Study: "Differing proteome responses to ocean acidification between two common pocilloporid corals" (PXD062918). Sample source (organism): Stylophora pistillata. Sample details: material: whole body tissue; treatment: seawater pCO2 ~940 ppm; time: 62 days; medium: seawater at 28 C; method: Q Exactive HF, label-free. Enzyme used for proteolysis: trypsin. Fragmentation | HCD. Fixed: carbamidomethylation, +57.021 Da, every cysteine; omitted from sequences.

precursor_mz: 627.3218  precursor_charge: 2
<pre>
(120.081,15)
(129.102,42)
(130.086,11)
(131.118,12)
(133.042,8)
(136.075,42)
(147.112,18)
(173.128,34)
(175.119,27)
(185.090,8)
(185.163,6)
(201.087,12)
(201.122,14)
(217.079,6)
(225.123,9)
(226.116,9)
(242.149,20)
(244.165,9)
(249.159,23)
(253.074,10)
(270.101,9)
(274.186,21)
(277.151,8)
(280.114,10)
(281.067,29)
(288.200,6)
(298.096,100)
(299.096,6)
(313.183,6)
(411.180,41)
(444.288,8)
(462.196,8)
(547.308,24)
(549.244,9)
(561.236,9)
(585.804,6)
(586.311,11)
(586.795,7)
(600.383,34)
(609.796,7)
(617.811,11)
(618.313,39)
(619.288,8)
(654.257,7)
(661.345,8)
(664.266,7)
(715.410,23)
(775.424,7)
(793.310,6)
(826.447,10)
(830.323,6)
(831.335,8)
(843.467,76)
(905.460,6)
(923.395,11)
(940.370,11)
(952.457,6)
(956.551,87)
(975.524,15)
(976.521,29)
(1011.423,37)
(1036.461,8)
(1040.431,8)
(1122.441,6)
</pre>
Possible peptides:
#1 CHIQDGVAVVR: almost certain
Modifications: only the fixed ones | Precursor mass error: -4.5 ppm | Backbone bonds with an ion: 8 of 10 | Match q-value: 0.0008 | From protein: Trifunctional enzyme subunit alpha, mitochondrial (HADHA, A0A2B4SHH5) | Location: 34-44
Matched peaks:
<pre>
(120.081,15) (n/a)
(129.102,42) (n/a)
(130.086,11) (n/a)
(131.118,12) (n/a)
(133.042,8) (a1)
(136.075,42) (n/a)
(147.112,18) (n/a)
(173.128,34) (n/a)
(175.119,27) (y1)
(185.090,8) (n/a)
(185.163,6) (n/a)
(201.087,12) (n/a)
(201.122,14) (n/a)
(217.079,6) (n/a)
(225.123,9) (n/a)
(226.116,9) (n/a)
(242.149,20) (internal IQ)
(244.165,9) (n/a)
(249.159,23) (n/a)
(253.074,10) (n/a)
(270.101,9) (a2)
(274.186,21) (y2)
(277.151,8) (n/a)
(280.114,10) (n/a)
(281.067,29) (n/a)
(288.200,6) (n/a)
(298.096,100) (b2)
(299.096,6) (n/a)
(313.183,6) (n/a)
(411.180,41) (b3)
(444.288,8) (y4)
(462.196,8) (n/a)
(547.308,24) (y10^2)
(549.244,9) (n/a)
(561.236,9) (n/a)
(585.804,6) (n/a)
(586.311,11) (n/a)
(586.795,7) (n/a)
(600.383,34) (y6)
(609.796,7) (n/a)
(617.811,11) (n/a)
(618.313,39) (precursor-18^2)
(619.288,8) (n/a)
(654.257,7) (b5)
(661.345,8) (n/a)
(664.266,7) (n/a)
(715.410,23) (y7)
(775.424,7) (n/a)
(793.310,6) (n/a)
(826.447,10) (y8-17)
(830.323,6) (n/a)
(831.335,8) (n/a)
(843.467,76) (y8)
(905.460,6) (n/a)
(923.395,11) (n/a)
(940.370,11) (n/a)
(952.457,6) (n/a)
(956.551,87) (y9)
(975.524,15) (n/a)
(976.521,29) (n/a)
(1011.423,37) (n/a)
(1036.461,8) (n/a)
(1040.431,8) (n/a)
(1122.441,6) (n/a)
</pre>